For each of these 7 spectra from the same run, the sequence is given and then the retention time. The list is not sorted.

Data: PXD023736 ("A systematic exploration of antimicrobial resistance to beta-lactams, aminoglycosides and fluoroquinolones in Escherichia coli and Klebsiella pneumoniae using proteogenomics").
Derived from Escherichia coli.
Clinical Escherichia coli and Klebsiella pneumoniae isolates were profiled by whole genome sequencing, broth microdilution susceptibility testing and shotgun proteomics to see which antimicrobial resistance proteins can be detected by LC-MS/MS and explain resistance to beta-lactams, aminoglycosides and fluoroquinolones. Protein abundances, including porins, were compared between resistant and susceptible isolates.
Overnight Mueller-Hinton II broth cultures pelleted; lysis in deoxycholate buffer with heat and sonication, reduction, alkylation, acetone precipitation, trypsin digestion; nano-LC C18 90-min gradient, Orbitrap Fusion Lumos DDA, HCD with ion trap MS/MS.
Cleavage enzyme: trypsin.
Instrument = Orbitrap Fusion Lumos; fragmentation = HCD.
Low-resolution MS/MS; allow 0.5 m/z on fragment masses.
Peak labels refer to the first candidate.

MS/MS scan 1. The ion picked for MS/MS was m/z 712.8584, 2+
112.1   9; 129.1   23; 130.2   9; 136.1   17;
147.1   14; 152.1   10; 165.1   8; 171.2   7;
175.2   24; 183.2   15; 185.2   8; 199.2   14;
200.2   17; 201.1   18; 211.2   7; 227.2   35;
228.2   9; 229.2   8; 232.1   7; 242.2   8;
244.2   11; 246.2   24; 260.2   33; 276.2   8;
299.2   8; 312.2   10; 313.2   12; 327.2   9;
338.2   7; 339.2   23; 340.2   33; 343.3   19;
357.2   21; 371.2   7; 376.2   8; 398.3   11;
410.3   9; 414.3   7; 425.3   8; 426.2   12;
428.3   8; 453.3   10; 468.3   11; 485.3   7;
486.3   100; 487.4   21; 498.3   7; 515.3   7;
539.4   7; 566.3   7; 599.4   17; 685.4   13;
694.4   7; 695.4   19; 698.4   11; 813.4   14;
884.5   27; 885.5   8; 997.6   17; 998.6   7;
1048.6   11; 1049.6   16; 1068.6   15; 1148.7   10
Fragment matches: 175.2 (y1), 201.1 (a2), 211.2 (b2-H2O), 246.2 (y2), 339.2 (b3-H2O), 340.2 (b3-NH3), 343.3 (y3-H2O), 357.2 (b3), 410.3 (b4-H2O), 428.3 (b4), 498.3 (y4), 599.4 (y5), 698.4 (y6), 813.4 (y7), 884.5 (y8), 885.5 (y8 isotope), 997.6 (y9), 998.6 (y9 isotope), 1068.6 (y10)
Top candidate: EVQALADVTHDAR - 99%
RT: 20.2 min

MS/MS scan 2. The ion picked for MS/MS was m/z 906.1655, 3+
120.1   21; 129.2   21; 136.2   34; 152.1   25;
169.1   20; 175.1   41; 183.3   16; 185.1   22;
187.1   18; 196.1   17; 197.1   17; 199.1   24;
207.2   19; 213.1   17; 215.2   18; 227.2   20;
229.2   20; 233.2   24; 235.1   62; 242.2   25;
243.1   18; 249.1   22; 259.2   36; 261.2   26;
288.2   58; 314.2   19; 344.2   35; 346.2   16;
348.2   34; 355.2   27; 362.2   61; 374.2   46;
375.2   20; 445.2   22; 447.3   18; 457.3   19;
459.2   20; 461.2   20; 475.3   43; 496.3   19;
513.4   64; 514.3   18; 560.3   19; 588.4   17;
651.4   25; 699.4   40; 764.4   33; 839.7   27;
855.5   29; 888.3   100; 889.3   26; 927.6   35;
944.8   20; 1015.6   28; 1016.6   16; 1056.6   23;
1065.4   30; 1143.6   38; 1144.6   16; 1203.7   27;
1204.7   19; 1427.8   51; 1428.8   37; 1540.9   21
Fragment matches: 175.1 (y1), 187.1 (a2), 197.1 (b2-H2O), 215.2 (b2), 344.2 (b3-H2O), 362.2 (b3), 447.3 (a4), 457.3 (b4-H2O), 475.3 (b4), 496.3 (y5-NH3), 513.4 (y5), 514.3 (y5 isotope), 560.3 (a5 or y15+++), 588.4 (b5), 699.4 (y6), 839.7 (y15++), 855.5 (y8), 888.3 (y16++), 944.8 (y17++), 1015.6 (y9), 1016.6 (y9 isotope), 1065.4 (y19++), 1143.6 (y10), 1144.6 (y10 isotope), 1427.8 (y13), 1428.8 (y13 isotope), 1540.9 (y14)
Top candidate: LTM[Oxidation]LLLQLPHIGQVQC[Carbamidomethyl]GVWPAAVR - 99%
RT: 66.9 min

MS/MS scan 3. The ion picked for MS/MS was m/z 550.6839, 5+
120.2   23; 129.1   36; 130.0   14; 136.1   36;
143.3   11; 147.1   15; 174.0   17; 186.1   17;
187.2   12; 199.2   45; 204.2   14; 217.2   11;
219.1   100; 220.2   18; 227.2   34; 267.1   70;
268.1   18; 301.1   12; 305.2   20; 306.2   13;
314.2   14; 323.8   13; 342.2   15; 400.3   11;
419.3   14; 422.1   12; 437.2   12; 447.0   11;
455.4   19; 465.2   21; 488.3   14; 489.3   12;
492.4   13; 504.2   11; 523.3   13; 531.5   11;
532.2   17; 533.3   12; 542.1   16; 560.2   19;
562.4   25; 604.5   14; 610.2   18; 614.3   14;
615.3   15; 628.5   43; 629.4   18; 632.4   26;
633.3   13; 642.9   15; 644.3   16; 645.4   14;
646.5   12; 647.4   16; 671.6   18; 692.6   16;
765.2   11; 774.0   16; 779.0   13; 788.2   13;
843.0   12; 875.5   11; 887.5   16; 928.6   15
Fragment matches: 129.1 (y1-H2O), 136.1 (imm Y), 147.1 (y1), 186.1 (y2-H2O), 204.2 (y2), 267.1 (a2), 305.2 (y3), 400.3 (y4-H2O), 531.5 (y5), 628.5 (y6), 629.4 (y6 isotope), 642.9 (y12++), 692.6 (y13++), 774.0 (y14++), 928.6 (y9)
Top candidate: YMPESMDIVHYVDKLDGKPLLTGK - 99%
RT: 53.0 min

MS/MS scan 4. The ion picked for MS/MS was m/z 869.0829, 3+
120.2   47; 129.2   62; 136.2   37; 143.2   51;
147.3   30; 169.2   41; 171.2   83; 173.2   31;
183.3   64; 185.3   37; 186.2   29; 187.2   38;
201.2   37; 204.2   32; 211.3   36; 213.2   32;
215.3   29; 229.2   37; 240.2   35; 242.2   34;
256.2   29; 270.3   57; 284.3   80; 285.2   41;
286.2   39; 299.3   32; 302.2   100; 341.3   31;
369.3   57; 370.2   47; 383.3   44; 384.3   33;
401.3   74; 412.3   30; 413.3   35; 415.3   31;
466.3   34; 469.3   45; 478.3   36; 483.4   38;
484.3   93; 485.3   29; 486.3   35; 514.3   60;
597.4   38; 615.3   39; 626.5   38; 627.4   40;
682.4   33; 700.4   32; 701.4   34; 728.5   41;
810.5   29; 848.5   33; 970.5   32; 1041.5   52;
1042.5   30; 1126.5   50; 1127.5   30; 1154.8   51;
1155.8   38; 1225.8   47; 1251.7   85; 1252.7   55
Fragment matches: 120.2 (imm F), 129.2 (y1-H2O), 147.3 (y1), 173.2 (b2), 204.2 (y2), 302.2 (b3), 383.3 (b4-H2O), 401.3 (b4), 514.3 (b5), 627.4 (b6), 682.4 (y6), 810.5 (y7), 848.5 (b9-H2O), 970.5 (y8), 1041.5 (y9), 1042.5 (y9 isotope), 1154.8 (y10), 1155.8 (y10 isotope), 1251.7 (y11), 1252.7 (y11 isotope)
Top candidate: DGEVLLPAAEDMLPIAC[Carbamidomethyl]QMFAEGK - 99%
RT: 86.1 min

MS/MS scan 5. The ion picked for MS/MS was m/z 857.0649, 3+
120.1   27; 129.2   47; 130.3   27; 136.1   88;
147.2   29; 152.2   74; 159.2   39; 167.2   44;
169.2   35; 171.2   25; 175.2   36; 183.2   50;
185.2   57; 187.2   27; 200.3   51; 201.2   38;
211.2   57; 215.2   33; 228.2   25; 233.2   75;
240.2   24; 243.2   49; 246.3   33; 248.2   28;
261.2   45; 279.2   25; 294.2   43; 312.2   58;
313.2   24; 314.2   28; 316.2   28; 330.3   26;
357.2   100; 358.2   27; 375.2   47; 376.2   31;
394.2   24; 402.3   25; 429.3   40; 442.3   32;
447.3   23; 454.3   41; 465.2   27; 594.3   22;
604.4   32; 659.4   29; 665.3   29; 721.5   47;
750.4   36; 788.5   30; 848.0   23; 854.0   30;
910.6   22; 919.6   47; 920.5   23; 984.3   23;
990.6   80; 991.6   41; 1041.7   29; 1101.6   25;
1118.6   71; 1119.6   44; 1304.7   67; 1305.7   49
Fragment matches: 136.1 (imm Y), 159.2 (imm W), 175.2 (y1), 233.2 (a2), 243.2 (b2-H2O), 261.2 (b2), 330.3 (y5++), 357.2 (b3-H2O), 375.2 (b3), 402.3 (y3), 659.4 (y5), 788.5 (y6), 919.6 (y7), 920.5 (y7 isotope), 990.6 (y8), 991.6 (y8 isotope), 1041.7 (y17++), 1101.6 (y9-NH3), 1118.6 (y9), 1119.6 (y9 isotope), 1304.7 (y10), 1305.7 (y10 isotope)
Top candidate: EMNIADYDAELWQAMEQEKVR - 99%
RT: 62.6 min

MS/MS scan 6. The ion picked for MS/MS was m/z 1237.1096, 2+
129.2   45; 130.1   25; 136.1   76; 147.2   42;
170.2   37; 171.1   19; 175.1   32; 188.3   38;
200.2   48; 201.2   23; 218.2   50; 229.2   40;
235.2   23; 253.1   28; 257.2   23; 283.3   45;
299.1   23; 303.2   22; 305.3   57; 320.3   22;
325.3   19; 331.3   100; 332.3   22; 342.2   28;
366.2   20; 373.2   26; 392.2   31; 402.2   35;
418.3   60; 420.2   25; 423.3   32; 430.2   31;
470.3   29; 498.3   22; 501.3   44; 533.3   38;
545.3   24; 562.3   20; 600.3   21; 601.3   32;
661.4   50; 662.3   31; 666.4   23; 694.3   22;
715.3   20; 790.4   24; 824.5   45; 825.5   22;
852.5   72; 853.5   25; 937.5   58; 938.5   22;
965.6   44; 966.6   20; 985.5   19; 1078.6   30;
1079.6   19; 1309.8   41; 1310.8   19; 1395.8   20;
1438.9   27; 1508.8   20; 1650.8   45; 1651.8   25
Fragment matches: 129.2 (y1-H2O), 147.2 (y1), 175.1 (a2), 200.2 (y2-H2O), 218.2 (y2), 303.2 (a3), 305.3 (y3), 331.3 (b3), 418.3 (y4), 430.2 (b4), 501.3 (b5), 533.3 (y5), 600.3 (b6), 661.4 (y7), 715.3 (b7), 790.4 (y8), 824.5 (a8), 852.5 (b8), 853.5 (b8 isotope), 937.5 (y9), 938.5 (y9 isotope), 965.6 (b9), 966.6 (b9 isotope), 1078.6 (b10), 1079.6 (b10 isotope), 1395.8 (y14), 1508.8 (y15)
Top candidate: MAQVAVDHILGSENAFEGADLSAK - 99%
RT: 49.0 min

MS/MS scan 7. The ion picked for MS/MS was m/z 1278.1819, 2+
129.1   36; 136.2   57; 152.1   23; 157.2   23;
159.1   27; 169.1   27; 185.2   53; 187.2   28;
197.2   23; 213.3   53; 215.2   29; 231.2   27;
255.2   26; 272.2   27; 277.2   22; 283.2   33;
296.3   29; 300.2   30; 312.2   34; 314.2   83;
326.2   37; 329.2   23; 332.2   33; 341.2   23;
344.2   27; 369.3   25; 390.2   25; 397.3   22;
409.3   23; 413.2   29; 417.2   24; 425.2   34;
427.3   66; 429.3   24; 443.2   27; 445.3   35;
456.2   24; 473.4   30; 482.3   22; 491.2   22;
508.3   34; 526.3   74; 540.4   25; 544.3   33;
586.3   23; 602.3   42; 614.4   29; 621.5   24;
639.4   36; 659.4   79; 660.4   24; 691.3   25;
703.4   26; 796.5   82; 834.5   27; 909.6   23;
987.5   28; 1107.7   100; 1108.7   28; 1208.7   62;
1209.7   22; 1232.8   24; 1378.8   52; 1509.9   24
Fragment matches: 129.1 (y1-H2O), 185.2 (a2), 213.3 (b2), 296.3 (b3-H2O), 314.2 (b3), 329.2 (y3-NH3), 417.2 (y4), 425.2 (b4-H2O), 443.2 (b4), 526.3 (b5-H2O), 544.3 (b5), 602.3 (y6), 639.4 (b6-H2O), 659.4 (y7), 660.4 (y7 isotope), 796.5 (y8), 909.6 (y9), 1107.7 (y11), 1108.7 (y11 isotope), 1208.7 (y12), 1209.7 (y12 isotope), 1378.8 (y14), 1509.9 (y15)
Top candidate: VLTETIFELMGITPTLHGGQAQAK - 99%
RT: 69.5 min